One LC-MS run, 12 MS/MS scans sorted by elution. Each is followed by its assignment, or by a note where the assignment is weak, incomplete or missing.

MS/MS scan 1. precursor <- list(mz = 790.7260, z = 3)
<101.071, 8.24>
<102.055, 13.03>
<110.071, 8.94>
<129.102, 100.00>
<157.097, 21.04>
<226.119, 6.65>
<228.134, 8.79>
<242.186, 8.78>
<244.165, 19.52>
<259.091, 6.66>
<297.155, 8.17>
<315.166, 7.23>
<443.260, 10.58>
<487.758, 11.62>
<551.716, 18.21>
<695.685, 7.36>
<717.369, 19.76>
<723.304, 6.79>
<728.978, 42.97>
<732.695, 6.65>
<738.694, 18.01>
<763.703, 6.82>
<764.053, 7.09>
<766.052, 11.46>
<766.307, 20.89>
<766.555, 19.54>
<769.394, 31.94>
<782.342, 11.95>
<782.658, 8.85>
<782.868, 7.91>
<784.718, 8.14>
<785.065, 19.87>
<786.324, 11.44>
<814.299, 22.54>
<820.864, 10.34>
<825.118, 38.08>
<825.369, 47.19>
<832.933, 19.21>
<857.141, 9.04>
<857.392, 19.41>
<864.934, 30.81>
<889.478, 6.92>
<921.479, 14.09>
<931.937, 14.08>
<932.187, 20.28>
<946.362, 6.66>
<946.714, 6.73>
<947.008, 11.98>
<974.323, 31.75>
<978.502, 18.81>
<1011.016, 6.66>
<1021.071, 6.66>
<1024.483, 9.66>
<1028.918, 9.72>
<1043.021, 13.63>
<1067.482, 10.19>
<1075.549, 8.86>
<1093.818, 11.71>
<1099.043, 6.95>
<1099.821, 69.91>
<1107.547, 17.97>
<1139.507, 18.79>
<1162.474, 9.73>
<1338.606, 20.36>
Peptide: GVEENIC[Carbamidomethyl]TM[Oxidation]KLHENIARPSR (confidence 80%)
Assigned peaks: 102.055 imm. E | 110.071 imm. H | 129.102 a2 | 157.097 b2 | 695.685 y17(3+) | 738.694 y18(3+) | 769.394 prec-CH4SO(3+) | 784.718 prec-H2O(3+) | 785.065 prec-NH3(3+) | 832.933 y14-CH4SO(2+) | 864.934 y14(2+) | 889.478 y15-CH4SO(2+) | 921.479 y15(2+) | 978.502 y16(2+) | 1011.016 y17-CH4SO(2+) | 1043.021 y17(2+) | 1075.549 y18-CH4SO(2+) | 1099.043 y18-NH3(2+) | 1107.547 y18(2+)

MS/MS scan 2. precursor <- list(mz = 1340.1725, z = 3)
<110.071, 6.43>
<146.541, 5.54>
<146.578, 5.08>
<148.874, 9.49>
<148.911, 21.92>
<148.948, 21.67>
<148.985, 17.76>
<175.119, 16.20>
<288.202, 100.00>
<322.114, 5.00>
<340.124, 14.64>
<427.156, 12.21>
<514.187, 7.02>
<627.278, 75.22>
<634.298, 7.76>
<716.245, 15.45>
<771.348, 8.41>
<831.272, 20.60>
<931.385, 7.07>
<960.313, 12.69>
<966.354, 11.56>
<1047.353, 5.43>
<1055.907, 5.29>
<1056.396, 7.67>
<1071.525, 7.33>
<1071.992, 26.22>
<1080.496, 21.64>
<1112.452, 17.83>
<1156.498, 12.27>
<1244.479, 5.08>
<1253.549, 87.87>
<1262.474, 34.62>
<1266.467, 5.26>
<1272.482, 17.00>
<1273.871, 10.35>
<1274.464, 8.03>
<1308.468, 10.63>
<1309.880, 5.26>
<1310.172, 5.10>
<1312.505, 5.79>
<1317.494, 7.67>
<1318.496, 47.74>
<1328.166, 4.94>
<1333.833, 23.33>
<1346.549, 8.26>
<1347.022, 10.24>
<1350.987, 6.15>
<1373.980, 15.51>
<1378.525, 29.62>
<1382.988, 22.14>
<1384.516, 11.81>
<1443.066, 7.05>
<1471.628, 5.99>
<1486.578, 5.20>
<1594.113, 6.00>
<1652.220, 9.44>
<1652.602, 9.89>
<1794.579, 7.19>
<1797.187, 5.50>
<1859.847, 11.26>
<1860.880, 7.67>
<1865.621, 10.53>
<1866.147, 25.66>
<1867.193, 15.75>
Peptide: SDHSSSDDESSKPC[Carbamidomethyl]C[Carbamidomethyl]DLC[Carbamidomethyl]M[Oxidation]C[Carbamidomethyl]TASMPPQC[Carbamidomethyl]HC[Carbamidomethyl]ADIR isolated at M+1 (confidence 90%); SDHSSSDDESSKPC[Carbamidomethyl]C[Carbamidomethyl]DLC[Carbamidomethyl]MC[Carbamidomethyl]TASM[Oxidation]PPQC[Carbamidomethyl]HC[Carbamidomethyl]ADIR isolated at M+1 (confidence 5%)
The doubt is over which residue is modified.
Formula: C152H241N49O63S8
Assigned peaks (best match): 110.071 imm. H | 175.119 y1 | 288.202 y2 | 322.114 b3-H2O | 340.124 b3 | 427.156 b4 | 514.187 b5 | 627.278 y10(2+) | 634.298 y5 | 716.245 b7 | 771.348 y6 | 831.272 b8 | 931.385 y7 | 960.313 b9 | 1047.353 b10 | 1055.907 y17(2+) | 1112.452 y18(2+) | 1156.498 y9 | 1253.549 y10 | 1262.474 b12 | 1272.482 y32(3+) | 1308.468 b23-H2O(2+) | 1318.496 prec-CH4SO(3+) | 1333.833 prec-H2O(3+) | 1373.980 b24-H2O(2+) | 1378.525 y22(2+) | 1382.988 b24(2+) | 1471.628 y12 | 1594.113 y26(2+)

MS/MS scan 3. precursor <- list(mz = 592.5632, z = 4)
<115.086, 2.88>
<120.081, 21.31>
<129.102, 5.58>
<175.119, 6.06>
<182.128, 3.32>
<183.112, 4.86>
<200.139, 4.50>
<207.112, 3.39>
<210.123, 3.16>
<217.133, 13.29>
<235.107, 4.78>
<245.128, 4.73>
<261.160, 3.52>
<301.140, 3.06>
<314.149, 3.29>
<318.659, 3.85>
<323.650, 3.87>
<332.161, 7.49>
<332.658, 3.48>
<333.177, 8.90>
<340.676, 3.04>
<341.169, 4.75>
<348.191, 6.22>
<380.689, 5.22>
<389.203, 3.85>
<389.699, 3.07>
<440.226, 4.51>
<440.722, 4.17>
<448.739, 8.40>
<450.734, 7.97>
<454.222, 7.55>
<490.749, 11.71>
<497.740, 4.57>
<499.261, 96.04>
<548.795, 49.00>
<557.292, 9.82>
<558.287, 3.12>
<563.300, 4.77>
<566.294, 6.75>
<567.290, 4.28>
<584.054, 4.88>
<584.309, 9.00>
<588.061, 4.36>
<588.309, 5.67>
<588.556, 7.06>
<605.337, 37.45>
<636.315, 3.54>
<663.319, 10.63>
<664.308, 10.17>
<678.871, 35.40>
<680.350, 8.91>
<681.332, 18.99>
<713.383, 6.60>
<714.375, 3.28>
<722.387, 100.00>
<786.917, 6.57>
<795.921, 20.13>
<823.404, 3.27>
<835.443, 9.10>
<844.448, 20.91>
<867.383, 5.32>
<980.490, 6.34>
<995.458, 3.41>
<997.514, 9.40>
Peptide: unknown

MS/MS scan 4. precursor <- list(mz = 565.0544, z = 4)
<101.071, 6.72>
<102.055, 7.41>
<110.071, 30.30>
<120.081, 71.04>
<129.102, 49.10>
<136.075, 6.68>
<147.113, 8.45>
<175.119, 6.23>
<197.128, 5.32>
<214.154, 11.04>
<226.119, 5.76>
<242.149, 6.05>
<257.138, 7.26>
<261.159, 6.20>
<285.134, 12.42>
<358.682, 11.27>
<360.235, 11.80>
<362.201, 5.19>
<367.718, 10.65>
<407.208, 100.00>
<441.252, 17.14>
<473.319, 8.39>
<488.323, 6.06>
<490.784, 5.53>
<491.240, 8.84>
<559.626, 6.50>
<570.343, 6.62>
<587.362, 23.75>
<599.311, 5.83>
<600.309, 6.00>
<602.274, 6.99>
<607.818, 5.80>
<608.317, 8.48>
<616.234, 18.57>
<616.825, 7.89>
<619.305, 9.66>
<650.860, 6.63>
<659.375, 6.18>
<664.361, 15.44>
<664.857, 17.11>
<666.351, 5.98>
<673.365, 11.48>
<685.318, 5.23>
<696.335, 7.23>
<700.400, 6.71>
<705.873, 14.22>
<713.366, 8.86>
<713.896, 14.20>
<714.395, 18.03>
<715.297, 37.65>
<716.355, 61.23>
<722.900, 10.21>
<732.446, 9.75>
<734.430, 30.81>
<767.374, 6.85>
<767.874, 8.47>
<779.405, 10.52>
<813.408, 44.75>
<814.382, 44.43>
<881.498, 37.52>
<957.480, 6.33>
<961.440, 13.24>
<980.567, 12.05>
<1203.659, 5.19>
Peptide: QIKN[Deamidated]NNPFKFLVPPQESQK (confidence 45%); QIKNN[Deamidated]NPFKFLVPPQESQK (confidence 40%); QIKNNN[Deamidated]PFKFLVPPQESQK (confidence 5%); Q[Deamidated]IKNNNPFKFLVPPQESQK (confidence 5%)
The doubt is over which residue is modified.
Assigned peaks (best match): 101.071 a1 | 102.055 imm. E | 120.081 imm. F | 129.102 y1-H2O | 147.113 y1 | 197.128 int. VP | 214.154 a2 | 226.119 int. PQ | 242.149 b2 | 261.159 int. FL | 358.682 y6(2+) | 362.201 y3 | 407.208 y7(2+) | 488.323 int. KFLV | 491.240 y4 | 599.311 b5 | 602.274 y5-NH3 | 607.818 b10-H2O(2+) | 608.317 b10-NH3(2+) | 616.825 b10(2+) | 619.305 y5 | 650.860 y11(2+) | 664.361 b11-H2O(2+) | 664.857 b11-NH3(2+) | 673.365 b11(2+) | 696.335 b6-NH3 | 713.366 b6 | 713.896 b12-H2O(2+) | 714.395 b12-NH3(2+) | 716.355 y6 | 722.900 b12(2+) | 732.446 int. PFKFLV | 813.408 y7 | 957.480 b8

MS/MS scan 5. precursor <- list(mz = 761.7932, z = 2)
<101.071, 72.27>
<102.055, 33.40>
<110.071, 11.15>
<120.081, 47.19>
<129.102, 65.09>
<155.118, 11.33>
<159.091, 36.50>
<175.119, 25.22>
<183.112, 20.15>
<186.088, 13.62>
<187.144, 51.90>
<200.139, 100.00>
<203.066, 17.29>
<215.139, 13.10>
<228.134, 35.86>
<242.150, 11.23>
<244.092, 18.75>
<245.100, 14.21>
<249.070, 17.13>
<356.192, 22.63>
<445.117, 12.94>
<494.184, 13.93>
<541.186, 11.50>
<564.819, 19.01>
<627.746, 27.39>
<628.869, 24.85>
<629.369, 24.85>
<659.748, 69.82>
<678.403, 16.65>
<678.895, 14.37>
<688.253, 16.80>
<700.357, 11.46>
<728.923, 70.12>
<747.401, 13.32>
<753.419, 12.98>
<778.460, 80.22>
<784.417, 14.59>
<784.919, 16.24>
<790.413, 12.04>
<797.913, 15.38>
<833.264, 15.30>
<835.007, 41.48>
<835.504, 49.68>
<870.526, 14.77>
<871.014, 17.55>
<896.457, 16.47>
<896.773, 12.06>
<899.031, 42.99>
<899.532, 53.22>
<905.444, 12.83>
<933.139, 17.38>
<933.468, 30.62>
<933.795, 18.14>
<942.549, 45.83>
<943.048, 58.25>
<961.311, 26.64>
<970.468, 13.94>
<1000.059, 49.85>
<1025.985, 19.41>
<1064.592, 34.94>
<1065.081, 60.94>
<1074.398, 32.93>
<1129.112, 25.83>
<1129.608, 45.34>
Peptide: FGPM[Oxidation]IQC[Carbamidomethyl]DLSSDD + a sodium ion in place of a proton (+21.982 Da) (site open) (confidence 35%)
Assigned peaks: 101.071 imm. Q | 120.081 imm. F | 249.070 y2 | 833.264 y7 | 961.311 y8 | 1074.398 y9

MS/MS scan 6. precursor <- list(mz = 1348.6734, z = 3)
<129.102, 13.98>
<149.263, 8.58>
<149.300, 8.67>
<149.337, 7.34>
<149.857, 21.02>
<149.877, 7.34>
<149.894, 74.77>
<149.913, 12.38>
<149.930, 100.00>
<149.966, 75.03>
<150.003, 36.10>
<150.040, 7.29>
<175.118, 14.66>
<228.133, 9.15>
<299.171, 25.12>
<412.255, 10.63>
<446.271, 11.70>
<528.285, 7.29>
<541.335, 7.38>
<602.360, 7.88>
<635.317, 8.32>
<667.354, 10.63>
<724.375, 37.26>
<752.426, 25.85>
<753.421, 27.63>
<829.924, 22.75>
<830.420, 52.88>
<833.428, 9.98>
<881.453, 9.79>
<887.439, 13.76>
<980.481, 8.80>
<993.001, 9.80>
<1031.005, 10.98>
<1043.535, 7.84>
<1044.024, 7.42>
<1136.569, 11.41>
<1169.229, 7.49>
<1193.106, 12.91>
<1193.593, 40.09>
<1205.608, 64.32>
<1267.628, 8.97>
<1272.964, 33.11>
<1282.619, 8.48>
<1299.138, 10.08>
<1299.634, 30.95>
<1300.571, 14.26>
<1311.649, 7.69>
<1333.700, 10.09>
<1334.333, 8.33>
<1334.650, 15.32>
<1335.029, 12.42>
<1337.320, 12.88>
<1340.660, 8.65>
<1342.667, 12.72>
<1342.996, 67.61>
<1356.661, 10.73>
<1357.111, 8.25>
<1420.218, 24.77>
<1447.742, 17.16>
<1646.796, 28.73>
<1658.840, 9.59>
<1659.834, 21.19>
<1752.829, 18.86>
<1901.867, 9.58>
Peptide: LNALKPDNRIESEGGFIETWNPN[Deamidated]NKPFQC[Carbamidomethyl]AGVALSR (confidence 25%); LNALKPDNRIESEGGFIETWN[Deamidated]PNNKPFQC[Carbamidomethyl]AGVALSR (confidence 10%)
The doubt is over which residue is modified.
Assigned peaks (best match): 175.118 y1 | 228.133 b2 | 299.171 b3 | 412.255 b4 | 446.271 y4 | 602.360 y6 | 667.354 y12(2+) | 724.375 y13(2+) | 752.426 b7 | 830.420 y15(2+) | 833.428 y8 | 887.439 y16(2+) | 980.481 y17(2+) | 1031.005 y18(2+) | 1193.106 b21(2+) | 1205.608 y11 | 1272.964 y34(3+) | 1282.619 y23(2+) | 1299.138 b23(2+) | 1333.700 y12 | 1342.667 prec-H2O(3+) | 1342.996 prec-NH3(3+) | 1420.218 b25(2+) | 1447.742 y13 | 1646.796 y29(2+) | 1659.834 y15 | 1752.829 y31(2+)

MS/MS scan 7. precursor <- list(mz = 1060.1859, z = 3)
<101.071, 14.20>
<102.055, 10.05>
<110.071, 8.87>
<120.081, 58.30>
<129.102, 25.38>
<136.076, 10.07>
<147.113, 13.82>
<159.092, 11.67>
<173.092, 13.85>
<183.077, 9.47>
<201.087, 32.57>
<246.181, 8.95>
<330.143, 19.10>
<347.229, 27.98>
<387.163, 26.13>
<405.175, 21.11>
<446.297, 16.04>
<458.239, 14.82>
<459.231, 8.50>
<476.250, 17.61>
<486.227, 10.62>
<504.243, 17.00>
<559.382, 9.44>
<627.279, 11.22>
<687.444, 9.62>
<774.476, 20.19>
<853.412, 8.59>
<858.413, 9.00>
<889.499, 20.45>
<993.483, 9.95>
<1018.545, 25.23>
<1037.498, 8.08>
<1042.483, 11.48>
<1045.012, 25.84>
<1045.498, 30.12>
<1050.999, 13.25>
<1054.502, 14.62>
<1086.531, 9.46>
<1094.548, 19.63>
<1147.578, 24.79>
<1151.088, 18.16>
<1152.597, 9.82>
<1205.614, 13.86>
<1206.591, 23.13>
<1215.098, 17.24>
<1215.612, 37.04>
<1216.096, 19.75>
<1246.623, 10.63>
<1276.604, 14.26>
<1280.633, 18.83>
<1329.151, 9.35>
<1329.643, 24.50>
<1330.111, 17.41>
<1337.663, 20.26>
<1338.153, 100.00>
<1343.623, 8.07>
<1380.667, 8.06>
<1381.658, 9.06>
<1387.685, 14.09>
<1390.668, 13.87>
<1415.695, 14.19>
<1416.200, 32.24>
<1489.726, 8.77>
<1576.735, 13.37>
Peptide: EAFGVN[Deamidated]MQIVRN[Deamidated]LQGENEEEDSGAIVTVK (confidence 50%); EAFGVNMQIVRN[Deamidated]LQGENEEEDSGAIVTVK isolated at M+1 (confidence 20%); EAFGVN[Deamidated]MQIVRNLQ[Deamidated]GENEEEDSGAIVTVK (confidence 15%); EAFGVNMQ[Deamidated]IVRN[Deamidated]LQGENEEEDSGAIVTVK (confidence 5%)
Assigned peaks (best match): 101.071 imm. Q | 102.055 a1 | 120.081 imm. F | 129.102 y1-H2O | 147.113 y1 | 173.092 a2 | 183.077 b2-H2O | 201.087 b2 | 246.181 y2 | 330.143 b3-H2O | 347.229 y3 | 387.163 b4-H2O | 405.175 b4 | 446.297 y4 | 476.250 a5 | 486.227 b5-H2O | 504.243 b5 | 559.382 y5 | 687.444 y7 | 774.476 y8 | 889.499 y9 | 993.483 y27(3+) | 1018.545 y10 | 1045.012 y19(2+) | 1054.502 prec-NH3(3+) | 1094.548 y20(2+) | 1147.578 y11 | 1151.088 y21(2+) | 1206.591 y22-NH3(2+) | 1215.098 y22(2+) | 1246.623 b11 | 1280.633 y23(2+) | 1329.151 y24-H2O(2+) | 1329.643 y24-NH3(2+) | 1338.153 y24(2+) | 1343.623 b12-H2O | 1387.685 y25(2+) | 1390.668 y13 | 1416.200 y26(2+) | 1489.726 y27(2+) | 1576.735 y15

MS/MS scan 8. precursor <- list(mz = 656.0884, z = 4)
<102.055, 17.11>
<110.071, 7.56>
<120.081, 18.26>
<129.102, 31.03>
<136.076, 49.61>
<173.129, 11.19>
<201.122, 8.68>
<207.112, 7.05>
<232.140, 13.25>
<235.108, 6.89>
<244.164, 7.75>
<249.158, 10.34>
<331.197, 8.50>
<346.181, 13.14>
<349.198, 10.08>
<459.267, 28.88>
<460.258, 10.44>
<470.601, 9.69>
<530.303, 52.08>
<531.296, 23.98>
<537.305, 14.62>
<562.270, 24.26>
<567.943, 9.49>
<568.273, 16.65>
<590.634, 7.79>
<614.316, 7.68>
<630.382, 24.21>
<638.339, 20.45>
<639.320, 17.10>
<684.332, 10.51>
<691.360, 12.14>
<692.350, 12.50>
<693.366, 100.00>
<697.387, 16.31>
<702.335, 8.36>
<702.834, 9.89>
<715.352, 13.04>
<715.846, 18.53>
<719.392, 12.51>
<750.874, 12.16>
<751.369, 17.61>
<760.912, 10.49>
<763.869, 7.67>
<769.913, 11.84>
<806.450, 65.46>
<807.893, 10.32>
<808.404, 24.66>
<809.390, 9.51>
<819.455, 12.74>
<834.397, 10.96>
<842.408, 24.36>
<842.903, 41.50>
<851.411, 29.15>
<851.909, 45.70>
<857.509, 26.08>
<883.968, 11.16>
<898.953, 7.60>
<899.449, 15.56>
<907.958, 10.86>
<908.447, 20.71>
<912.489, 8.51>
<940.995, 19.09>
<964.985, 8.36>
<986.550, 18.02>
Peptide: KNAMFVPHYN[Deamidated]LNANSIIYALNGR (confidence 25%); KNAMFVPHYNLNAN[Deamidated]SIIYALNGR (confidence 20%); KNAMFVPHYNLN[Deamidated]ANSIIYALNGR (confidence 15%); KNAMFVPHYNLNANSIIYALNGR isolated at M+1 (confidence 15%)
Assigned peaks (best match): 110.071 imm. H | 120.081 imm. F | 136.076 imm. Y | 173.129 int. SI-CO | 201.122 int. SI | 207.112 int. YA-CO | 232.140 y2 | 235.108 int. YA | 346.181 y3 | 459.267 y4 | 530.303 y5 | 568.273 b15(3+) | 691.360 b6 | 693.366 y6 | 715.846 b12(2+) | 751.369 b13(2+) | 806.450 y7 | 842.903 b15-H2O(2+) | 851.909 b15(2+) | 899.449 b16-H2O(2+) | 908.447 b16(2+) | 964.985 b17(2+)

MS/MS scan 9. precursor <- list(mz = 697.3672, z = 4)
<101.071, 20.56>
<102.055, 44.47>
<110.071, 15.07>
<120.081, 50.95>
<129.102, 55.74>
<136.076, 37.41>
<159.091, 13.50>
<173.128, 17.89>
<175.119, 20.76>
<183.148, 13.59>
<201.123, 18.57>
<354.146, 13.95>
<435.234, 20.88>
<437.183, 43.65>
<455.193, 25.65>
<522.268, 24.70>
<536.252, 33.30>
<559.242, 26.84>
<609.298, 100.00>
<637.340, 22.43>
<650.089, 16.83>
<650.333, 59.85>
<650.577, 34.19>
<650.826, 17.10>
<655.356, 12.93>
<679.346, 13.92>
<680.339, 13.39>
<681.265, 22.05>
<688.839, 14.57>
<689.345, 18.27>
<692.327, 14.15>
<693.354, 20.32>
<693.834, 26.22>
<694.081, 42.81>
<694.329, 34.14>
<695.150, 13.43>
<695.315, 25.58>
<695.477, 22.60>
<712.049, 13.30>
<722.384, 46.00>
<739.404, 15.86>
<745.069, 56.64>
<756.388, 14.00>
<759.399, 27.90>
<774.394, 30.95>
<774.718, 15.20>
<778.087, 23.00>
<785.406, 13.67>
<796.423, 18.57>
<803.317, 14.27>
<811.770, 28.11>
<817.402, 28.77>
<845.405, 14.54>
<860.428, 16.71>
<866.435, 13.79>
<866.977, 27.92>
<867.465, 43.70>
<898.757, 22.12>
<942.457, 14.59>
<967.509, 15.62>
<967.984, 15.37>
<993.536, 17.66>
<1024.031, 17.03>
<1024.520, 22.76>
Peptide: C[Pyro-carbamidomethyl]PLTVVQSRNELDKGIGTIISSPYR (confidence 40%)
Assigned peaks: 101.071 imm. Q | 102.055 imm. E | 136.076 imm. Y | 175.119 y1 | 354.146 b3 | 435.234 y3 | 437.183 b4-H2O | 455.193 b4 | 522.268 y4 | 536.252 b5-H2O | 609.298 y5 | 712.049 y19(3+) | 722.384 y6 | 745.069 y20(3+) | 778.087 y21(3+) | 811.770 y22(3+) | 967.984 b18-NH3(2+) | 993.536 y9 | 1024.031 b19-H2O(2+) | 1024.520 b9

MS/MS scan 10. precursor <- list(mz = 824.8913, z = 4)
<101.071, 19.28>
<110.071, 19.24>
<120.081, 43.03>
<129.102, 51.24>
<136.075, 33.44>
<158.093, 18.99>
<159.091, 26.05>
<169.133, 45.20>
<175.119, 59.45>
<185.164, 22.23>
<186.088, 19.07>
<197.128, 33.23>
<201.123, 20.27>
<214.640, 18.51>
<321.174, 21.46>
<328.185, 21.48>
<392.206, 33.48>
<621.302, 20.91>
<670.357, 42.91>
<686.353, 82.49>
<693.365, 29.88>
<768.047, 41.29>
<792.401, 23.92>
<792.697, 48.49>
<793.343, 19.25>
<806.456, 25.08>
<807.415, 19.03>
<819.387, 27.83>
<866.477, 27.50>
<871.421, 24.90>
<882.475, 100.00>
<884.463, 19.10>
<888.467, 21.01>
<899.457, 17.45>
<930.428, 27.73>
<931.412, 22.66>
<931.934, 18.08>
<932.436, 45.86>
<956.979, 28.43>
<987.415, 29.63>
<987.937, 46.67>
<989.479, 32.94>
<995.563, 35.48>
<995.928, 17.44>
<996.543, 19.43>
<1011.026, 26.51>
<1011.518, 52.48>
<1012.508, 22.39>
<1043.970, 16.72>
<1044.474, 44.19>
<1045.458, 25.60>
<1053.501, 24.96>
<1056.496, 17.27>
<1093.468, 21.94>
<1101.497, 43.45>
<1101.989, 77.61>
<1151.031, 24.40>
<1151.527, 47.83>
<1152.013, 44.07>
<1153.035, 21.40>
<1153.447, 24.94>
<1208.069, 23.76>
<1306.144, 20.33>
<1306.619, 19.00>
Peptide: TPLM[Oxidation]QVPVLVDLN[Deamidated]GNHLWVN[Deamidated]C[Carbamidomethyl]EQHYSSK (confidence 40%); TPLM[Oxidation]QVPVLVDLN[Deamidated]GNHLWVNC[Carbamidomethyl]EQ[Deamidated]HYSSK (confidence 15%); TPLM[Oxidation]QVPVLVDLN[Deamidated]GN[Deamidated]HLWVNC[Carbamidomethyl]EQHYSSK (confidence 15%); TP[Oxidation]LMQVPVLVDLN[Deamidated]GNHLWVN[Deamidated]C[Carbamidomethyl]EQHYSSK (confidence 10%)
The doubt is over which residue is modified.
Assigned peaks (best match): 101.071 imm. Q | 110.071 imm. H | 129.102 y1-H2O | 136.075 imm. Y | 159.091 imm. W | 321.174 y3 | 621.302 y5 | 686.353 b6 | 882.475 b8 | 930.428 y15(2+) | 987.937 y16(2+) | 995.563 b9 | 1044.474 y17(2+) | 1093.468 y18-NH3(2+) | 1101.989 y18(2+) | 1151.527 y19(2+) | 1153.447 y9 | 1208.069 y20(2+) | 1306.144 y22(2+)

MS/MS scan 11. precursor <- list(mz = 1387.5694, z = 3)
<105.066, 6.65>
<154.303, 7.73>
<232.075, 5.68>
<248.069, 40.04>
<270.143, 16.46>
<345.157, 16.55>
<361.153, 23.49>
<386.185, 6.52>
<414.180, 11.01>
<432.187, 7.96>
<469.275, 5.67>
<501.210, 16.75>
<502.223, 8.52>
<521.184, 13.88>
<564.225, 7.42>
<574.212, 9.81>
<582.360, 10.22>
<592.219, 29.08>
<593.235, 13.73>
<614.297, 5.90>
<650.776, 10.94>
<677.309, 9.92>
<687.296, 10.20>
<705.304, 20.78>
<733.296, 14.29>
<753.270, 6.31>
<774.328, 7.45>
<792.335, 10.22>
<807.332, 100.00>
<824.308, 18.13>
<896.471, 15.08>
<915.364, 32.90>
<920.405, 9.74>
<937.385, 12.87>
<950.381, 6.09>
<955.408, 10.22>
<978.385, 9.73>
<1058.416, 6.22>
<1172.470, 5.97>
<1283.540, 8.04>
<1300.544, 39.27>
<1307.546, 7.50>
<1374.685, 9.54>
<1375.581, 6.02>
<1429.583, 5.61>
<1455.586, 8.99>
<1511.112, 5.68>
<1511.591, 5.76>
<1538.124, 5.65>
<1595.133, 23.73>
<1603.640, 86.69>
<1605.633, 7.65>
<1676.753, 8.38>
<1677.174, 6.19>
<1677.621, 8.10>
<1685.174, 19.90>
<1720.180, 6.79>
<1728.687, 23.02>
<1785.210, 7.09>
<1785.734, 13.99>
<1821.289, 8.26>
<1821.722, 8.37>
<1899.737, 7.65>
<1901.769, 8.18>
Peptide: SC[Carbamidomethyl]IC[Carbamidomethyl]ALSYPAQC[Carbamidomethyl]FC[Carbamidomethyl]VDITDFC[Carbamidomethyl]YEPC[Carbamidomethyl]KPS[Dehydrated]EDDKEN (confidence 15%); SC[Carbamidomethyl]IC[Carbamidomethyl]ALSYPAQC[Carbamidomethyl]FC[Carbamidomethyl]VDITDFC[Carbamidomethyl]YEPC[Carbamidomethyl]KPSE[Dehydrated]DDKEN (confidence 5%); SC[Carbamidomethyl]IC[Carbamidomethyl]ALSYPAQC[Carbamidomethyl]FC[Carbamidomethyl]VDITDFC[Carbamidomethyl]YEPC[Carbamidomethyl]KPSEDDKE[Dehydrated]N (confidence 5%); SC[Carbamidomethyl]IC[Carbamidomethyl]ALSYPAQC[Carbamidomethyl]FC[Carbamidomethyl]VDITDFC[Carbamidomethyl]YEPC[Carbamidomethyl]KPSED[Dehydrated]DKEN (confidence 5%)
The doubt is over which residue is modified.
Assigned peaks (best match): 232.075 int. C[Carbamidomethyl]A | 248.069 b2 | 345.157 int. IC[Carbamidomethyl]A | 361.153 b3 | 386.185 int. PC[Carbamidomethyl]K | 432.187 int. C[Carbamidomethyl]ALS | 521.184 b4 | 564.225 a5 | 574.212 b5-H2O | 592.219 b5 | 650.776 y11(2+) | 677.309 a6 | 687.296 b6-H2O | 705.304 b6 | 774.328 b7-H2O | 792.335 b7 | 915.364 y8 | 937.385 b8-H2O | 950.381 y15(2+) | 1058.416 y17(2+) | 1172.470 y19(2+) | 1300.544 y11 | 1429.583 y12 | 1595.133 y26-NH3(2+) | 1603.640 y26(2+) | 1685.174 y27(2+) | 1720.180 y28-NH3(2+) | 1728.687 y28(2+) | 1899.737 y15

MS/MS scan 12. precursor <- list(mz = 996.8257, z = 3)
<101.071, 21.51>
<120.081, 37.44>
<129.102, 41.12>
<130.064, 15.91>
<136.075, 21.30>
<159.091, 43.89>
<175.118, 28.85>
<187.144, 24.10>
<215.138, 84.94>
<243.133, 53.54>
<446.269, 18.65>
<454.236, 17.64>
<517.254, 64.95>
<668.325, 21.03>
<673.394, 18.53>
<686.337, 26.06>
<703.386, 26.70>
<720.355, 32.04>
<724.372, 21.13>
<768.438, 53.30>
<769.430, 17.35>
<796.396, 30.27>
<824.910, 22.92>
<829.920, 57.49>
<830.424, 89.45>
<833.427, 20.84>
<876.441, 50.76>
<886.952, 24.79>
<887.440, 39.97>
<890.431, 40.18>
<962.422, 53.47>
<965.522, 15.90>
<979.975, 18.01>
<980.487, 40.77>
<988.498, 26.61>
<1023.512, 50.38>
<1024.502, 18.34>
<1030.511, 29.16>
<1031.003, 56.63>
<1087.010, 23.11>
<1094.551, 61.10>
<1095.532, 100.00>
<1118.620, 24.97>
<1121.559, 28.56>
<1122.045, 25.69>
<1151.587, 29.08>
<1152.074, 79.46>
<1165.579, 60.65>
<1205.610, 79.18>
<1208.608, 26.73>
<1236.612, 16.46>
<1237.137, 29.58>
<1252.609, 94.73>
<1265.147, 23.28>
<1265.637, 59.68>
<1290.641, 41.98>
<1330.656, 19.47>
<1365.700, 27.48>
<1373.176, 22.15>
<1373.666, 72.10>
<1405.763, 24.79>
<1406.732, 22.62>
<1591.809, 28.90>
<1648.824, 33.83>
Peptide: IESEGGLIETWNPN[Deamidated]NKPFQC[Carbamidomethyl]AGVALSR (confidence 45%); IESEGGLIETWN[Deamidated]PNNKPFQC[Carbamidomethyl]AGVALSR (confidence 35%); IESEGGLIETWNPNN[Deamidated]KPFQC[Carbamidomethyl]AGVALSR (confidence 15%)
The doubt is over which residue is modified.
Assigned peaks (best match): 101.071 imm. Q | 120.081 imm. F | 159.091 imm. W | 175.118 y1 | 215.138 a2 | 243.133 b2 | 446.269 y4 | 668.325 b7-H2O | 673.394 y7 | 686.337 b7 | 724.372 y13(2+) | 830.424 y15(2+) | 833.427 y8 | 887.440 y16(2+) | 980.487 y17(2+) | 1031.003 y18(2+) | 1087.010 y19-NH3(2+) | 1095.532 y19(2+) | 1152.074 y20(2+) | 1205.610 y11 | 1208.608 y21(2+) | 1237.137 y22(2+) | 1265.637 y23(2+) | 1373.666 y25(2+)

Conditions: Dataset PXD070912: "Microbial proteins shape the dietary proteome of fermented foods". Metaproteomic survey of 17 fermented foods, each analysed in triplicate, to measure how much microbial protein contributes to the food proteome. This subset holds three tempeh runs. Experimental condition: material: tempeh; extract: SDS lysate, S-Trap tryptic peptides. The digestion used trypsin. The fragmentation method was HCD, and the measurements were made on Orbitrap Exploris 480.